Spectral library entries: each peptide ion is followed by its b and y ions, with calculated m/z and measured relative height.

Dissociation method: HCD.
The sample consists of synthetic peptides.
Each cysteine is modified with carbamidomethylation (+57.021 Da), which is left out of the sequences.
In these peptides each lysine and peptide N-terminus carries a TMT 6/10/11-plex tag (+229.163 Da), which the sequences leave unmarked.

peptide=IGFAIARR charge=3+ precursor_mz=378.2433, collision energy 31
166.114 [20][y2++] 175.119 [849][y1] 201.632 [90][y3++] 258.174 [150][y4++] 293.693 [120][y5++] 331.220 [50][y2] 343.254 [130][b1] 367.227 [70][y6++]
395.738 [370][y7++] 400.276 [759][b2] 402.257 [320][y3] 479.805 [210][b7++] 515.341 [130][y4] 547.344 [999][b3] 586.378 [80][y5] 618.381 [869][b4]
731.465 [120][b5] 733.447 [30][y6] 790.468 [130][y7] 802.502 [60][b6]

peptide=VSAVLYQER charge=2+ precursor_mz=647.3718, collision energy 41
175.119 [789][y1] 304.162 [100][y2] 329.239 [300][b1] 416.271 [310][b2] 432.220 [70][y3] 487.308 [779][b3] 586.376 [999][b4] 595.283 [100][y4]
699.460 [519][b5] 708.367 [80][y5] 807.436 [60][y6] 862.524 [70][b6] 878.473 [70][y7] 965.505 [220][y8] 990.582 [20][b7]

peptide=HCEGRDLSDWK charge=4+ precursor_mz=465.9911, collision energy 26
184.118 [40][b1++] 264.134 [20][b2++] 281.681 [80][y2++] 328.655 [30][b3++] 328.822 [40][b6+++] 339.195 [10][y3++] 366.517 [20][b7+++] 367.229 [100][b1]
376.276 [699][y1] 395.527 [60][b8+++] 433.870 [320][b9+++] 439.253 [10][y5++] 492.730 [50][b6++] 495.896 [70][b10+++] 498.912 [30][y10+++] 549.272 [60][b7++]
562.355 [200][y2] 592.788 [130][b8++] 603.327 [70][y8++] 650.301 [999][b9++] 656.302 [10][b3] 667.849 [40][y9++] 677.382 [50][y3] 747.864 [40][y10++]

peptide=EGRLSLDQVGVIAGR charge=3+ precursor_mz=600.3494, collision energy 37
175.119 [160][y1] 232.140 [30][y2] 286.671 [80][b3++] 303.178 [70][y3] 359.213 [30][b1] 386.729 [30][b5++] 416.262 [90][y4] 443.271 [20][b6++]
500.785 [999][b7++] 515.330 [40][y5] 564.814 [170][b8++] 572.352 [310][y6] 614.348 [50][b9++] 642.859 [210][b10++] 671.420 [100][y7] 692.393 [180][b11++]
720.918 [50][y14++] 748.935 [60][b12++] 784.454 [30][b13++] 799.478 [230][y8] 812.965 [30][b14++] 914.505 [30][y9] 1000.562 [10][b7]

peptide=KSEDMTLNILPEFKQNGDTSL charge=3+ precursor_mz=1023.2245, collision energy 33
219.134 [10][y2] 402.255 [20][b3++] 459.768 [120][b4++] 525.289 [40][b5++] 575.813 [140][b6++] 587.428 [20][b1] 632.355 [200][b7++] 689.376 [999][b8++]
732.880 [70][y11++] 745.918 [390][b9++] 789.422 [20][y12++] 802.460 [110][b10++] 918.530 [30][b4] 1049.570 [10][b5] 1091.589 [20][y8] 1150.618 [20][b6]
1238.658 [20][y9] 1263.702 [10][b7] 1377.745 [40][b8] 1464.753 [150][y11] 1490.829 [20][b9] 1577.837 [20][y12] 1603.913 [10][b10]

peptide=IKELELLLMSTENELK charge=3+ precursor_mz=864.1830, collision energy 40
343.254 [180][b1] 376.276 [440][y1] 415.281 [190][b3++] 471.823 [140][b4++] 489.360 [190][y2] 536.344 [999][b5++] 592.886 [869][b6++] 618.402 [90][y3]
649.428 [470][b7++] 705.970 [180][b8++] 732.445 [140][y4] 771.491 [40][b9++] 829.555 [60][b3] 861.488 [60][y5] 942.639 [50][b4] 962.536 [60][y6]
1049.568 [140][y7] 1071.681 [170][b5] 1180.608 [70][y8] 1184.766 [120][b6] 1293.692 [30][y9] 1297.849 [50][b7]

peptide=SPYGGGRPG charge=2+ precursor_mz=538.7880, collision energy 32
173.092 [390][y2] 317.202 [480][b1] 380.690 [40][y8++] 452.746 [999][b7++] 500.258 [90][y6] 501.272 [50][b8++] 577.318 [130][b3] 634.340 [70][b4]
663.321 [60][y7] 691.361 [90][b5] 748.383 [110][b6] 760.374 [959][y8]

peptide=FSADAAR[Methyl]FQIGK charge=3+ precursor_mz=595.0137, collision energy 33
376.276 [40][y1] 377.239 [90][b1] 433.297 [290][y2] 464.271 [40][b2] 481.766 [60][b7++] 531.835 [20][y7++] 535.308 [20][b3] 546.381 [190][y3]
555.301 [40][b8++] 567.353 [999][y8++] 619.330 [40][b9++] 624.867 [50][y9++] 650.335 [460][b4] 660.385 [90][y10++] 674.440 [100][y4] 703.901 [240][y11++]
721.372 [90][b5] 792.409 [100][b6] 821.508 [120][y5]